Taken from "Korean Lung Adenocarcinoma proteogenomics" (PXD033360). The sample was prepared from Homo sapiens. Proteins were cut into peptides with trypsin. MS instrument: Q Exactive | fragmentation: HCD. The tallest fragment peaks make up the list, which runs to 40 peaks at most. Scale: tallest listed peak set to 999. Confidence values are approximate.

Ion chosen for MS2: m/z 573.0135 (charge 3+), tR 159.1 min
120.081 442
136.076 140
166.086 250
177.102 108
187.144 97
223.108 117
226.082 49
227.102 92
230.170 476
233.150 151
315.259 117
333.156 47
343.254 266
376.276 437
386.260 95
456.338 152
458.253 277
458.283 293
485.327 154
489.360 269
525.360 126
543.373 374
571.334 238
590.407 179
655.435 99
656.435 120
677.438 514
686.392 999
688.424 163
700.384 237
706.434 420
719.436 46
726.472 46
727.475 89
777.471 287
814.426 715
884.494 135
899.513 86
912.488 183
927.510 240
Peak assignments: {"y1": 376.276, "y2": 489.360, "y3": 590.407, "y4": 677.438, "b2": 458.253, "b4": 700.384, "b5": 814.426, "b6": 927.510, "a6": 899.513, "cleaved tag": 230.170}
Possible sequences:
1. [TMT6plex]-NNIENLISTLK[TMT6plex] (prob. 99%)
Mods: a TMT 6/10/11-plex tag on the N-terminus and a TMT 6/10/11-plex tag on K11
Formula: C70[13C]8H135N17[15N]2O23
Monoisotopic mass: 1716.0187 Da
Error: -0.0 ppm
Share of listed intensity explained: 37%
Taxon: Homo sapiens
Order not fixed by the main ion series: N1-N2, I3-E4